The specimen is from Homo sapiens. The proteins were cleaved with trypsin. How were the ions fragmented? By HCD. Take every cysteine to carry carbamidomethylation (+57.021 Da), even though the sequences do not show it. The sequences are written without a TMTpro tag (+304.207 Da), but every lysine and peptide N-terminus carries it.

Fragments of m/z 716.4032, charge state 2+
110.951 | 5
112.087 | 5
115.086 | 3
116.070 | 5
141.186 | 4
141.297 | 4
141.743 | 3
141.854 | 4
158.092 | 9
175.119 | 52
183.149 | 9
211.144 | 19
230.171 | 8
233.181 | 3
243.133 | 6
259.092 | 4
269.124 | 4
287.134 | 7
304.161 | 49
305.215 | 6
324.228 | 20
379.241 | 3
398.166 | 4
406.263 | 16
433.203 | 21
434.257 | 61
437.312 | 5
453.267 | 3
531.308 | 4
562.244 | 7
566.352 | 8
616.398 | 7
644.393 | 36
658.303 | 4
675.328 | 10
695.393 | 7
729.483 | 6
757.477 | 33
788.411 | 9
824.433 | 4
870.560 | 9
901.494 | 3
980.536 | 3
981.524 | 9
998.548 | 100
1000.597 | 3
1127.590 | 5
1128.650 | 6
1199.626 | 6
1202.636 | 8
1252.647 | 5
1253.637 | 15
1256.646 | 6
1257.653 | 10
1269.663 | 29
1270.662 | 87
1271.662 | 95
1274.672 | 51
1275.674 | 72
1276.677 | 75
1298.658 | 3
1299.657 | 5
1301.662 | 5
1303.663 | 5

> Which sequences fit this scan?
EPLILEEER (prob. 99%)

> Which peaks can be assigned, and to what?
y1: 175.12
y2: 304.16
y3: 433.20
y4: 562.24
y5: 675.33
y6: 788.41
y7: 901.49
y8: 998.55
b1: 434.26
b2: 531.31
b3: 644.39
b4: 757.48
b5: 870.56
b7: 1128.65
y1-NH3: 158.09
y2-NH3: 287.13
y5-NH3: 658.30
y8-H2O: 980.54
y8-NH3: 981.52
a1: 406.26
a3: 616.40
a4: 729.48
int PL-CO: 183.15
int PL: 211.14
int LE: 243.13
int EE: 259.09
int PLI: 324.23
int PLIL: 437.31
int PLILE: 566.35
int PLILEE: 695.39
Imm-R-NH3: 112.09
tag ion: 305.22

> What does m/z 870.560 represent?
At m/z 870.560 the ion is b5, which denotes the first 5 residues (EPLIL), charge 1+.